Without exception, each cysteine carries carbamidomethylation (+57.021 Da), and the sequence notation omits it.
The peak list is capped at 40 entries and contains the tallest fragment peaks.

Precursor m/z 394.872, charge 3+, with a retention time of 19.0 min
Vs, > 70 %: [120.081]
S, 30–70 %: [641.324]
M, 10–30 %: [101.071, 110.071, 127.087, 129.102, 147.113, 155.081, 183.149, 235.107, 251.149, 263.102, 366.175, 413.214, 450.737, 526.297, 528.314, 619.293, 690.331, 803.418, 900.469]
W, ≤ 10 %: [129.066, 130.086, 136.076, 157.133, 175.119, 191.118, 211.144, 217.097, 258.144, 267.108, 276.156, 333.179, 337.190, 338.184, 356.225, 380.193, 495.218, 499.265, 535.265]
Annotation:
175.119 y1 +R
338.184 y2 +Y
619.293 y5 +GSH
690.331 y6 +A
803.418 y7 +L
900.469 y8 +P
450.737 y8(2+)
499.265 y9(2+) +P
333.179 y9(3+)
129.066 b2 +GA
380.193 b5 +GPP
101.071 a2
110.071 imm H
136.076 imm Y
Ranked matches:
1) GAGPPLAGSHYR, confident
PTMs: none
Chemical formula: C52H79N17O15
Matched intensity: 31%
Cleavages seen: 8 of 11
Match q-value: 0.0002
Order taken from the database: G1-A2, G8-H10

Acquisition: Experimental condition: run type: standard; material: synthetic tryptic peptide pool. Spectra were recorded on Orbitrap Fusion ETD using HCD fragmentation. The sample consists of synthetic peptides.